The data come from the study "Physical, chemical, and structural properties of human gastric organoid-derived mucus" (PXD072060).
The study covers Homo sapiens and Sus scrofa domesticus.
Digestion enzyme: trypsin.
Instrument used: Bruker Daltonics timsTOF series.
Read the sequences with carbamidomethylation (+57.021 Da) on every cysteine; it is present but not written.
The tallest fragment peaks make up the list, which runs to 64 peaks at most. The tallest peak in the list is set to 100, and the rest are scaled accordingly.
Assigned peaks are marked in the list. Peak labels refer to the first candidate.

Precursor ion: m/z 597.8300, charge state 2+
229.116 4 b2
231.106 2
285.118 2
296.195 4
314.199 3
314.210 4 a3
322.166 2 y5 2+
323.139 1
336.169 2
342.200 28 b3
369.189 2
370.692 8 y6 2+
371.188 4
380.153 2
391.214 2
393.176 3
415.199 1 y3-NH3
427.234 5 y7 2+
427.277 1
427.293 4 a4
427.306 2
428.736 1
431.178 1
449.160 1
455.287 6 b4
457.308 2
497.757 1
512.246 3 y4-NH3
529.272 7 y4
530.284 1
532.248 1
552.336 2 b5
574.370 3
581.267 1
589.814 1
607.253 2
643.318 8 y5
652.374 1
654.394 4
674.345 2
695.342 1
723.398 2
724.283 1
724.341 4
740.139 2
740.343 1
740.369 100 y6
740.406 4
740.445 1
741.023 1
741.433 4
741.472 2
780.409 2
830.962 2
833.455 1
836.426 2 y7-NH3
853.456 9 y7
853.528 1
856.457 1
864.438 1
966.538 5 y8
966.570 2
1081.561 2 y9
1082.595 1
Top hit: IDIIPNPQER
Estimated confidence: secure, 99%
Modified residues: none | Elemental formula: C52H87N15O17 | Monoisotopic mass: 1193.6404 Da | Error: +4.2 ppm | Matched intensity: 69% | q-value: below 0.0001 | Measured neutral mass: 1193.645 Da